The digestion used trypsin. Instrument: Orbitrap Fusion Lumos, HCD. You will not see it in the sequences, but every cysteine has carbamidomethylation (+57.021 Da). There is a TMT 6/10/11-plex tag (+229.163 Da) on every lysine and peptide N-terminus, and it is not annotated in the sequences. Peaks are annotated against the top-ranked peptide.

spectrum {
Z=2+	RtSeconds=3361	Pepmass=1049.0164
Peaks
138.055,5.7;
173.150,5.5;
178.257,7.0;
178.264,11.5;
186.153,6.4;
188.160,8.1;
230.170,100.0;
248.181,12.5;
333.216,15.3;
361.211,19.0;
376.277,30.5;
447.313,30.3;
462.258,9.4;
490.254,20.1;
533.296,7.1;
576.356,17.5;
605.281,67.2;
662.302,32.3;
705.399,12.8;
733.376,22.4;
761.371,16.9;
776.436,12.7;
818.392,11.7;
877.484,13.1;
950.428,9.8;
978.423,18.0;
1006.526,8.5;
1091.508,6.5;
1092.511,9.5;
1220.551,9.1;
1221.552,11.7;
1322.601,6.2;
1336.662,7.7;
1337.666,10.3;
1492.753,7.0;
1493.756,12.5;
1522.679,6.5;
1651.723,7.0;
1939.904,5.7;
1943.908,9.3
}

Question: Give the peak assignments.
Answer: y1 +K (376.277), y2 +A (447.313), y3 +E (576.356), y4 +E (705.399), y5 +A (776.436), y6 +T (877.484), y7 +E (1006.526), y10 +GCL (1336.662), y12 +GV (1492.753), b1 +M (361.211), b2 +E (490.254), b3 +D (605.281), b4 +G (662.302), b5 +V (761.371), b6 +G (818.392), b7 +C (978.423), b8 +L (1091.508), b9 +E (1220.551), a1 (333.216), a2 (462.258), a5 (733.376), a7 (950.428), cleaved tag (230.170), b9 M+1 (1221.552), y10 M+1 (1337.666), y12 M+1 (1493.756)

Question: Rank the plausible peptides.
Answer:
1. MEDGVGCLETAEEAK, probability 99%

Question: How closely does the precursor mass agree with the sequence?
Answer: Theoretical m/z = 1049.0159, thus error = +0.5 ppm.

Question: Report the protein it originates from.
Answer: Myosin-9 (H671_2g5970, A0A061IEH1), residues 1402 to 1416; number of other genes with the same peptide: 2.

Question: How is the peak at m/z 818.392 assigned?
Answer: m/z 818.392, ion b6, the first 6 residues (MEDGVG), charge 1+.

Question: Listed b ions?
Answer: b1, b2, b3, b4, b5, b6, b7, b8 and b9.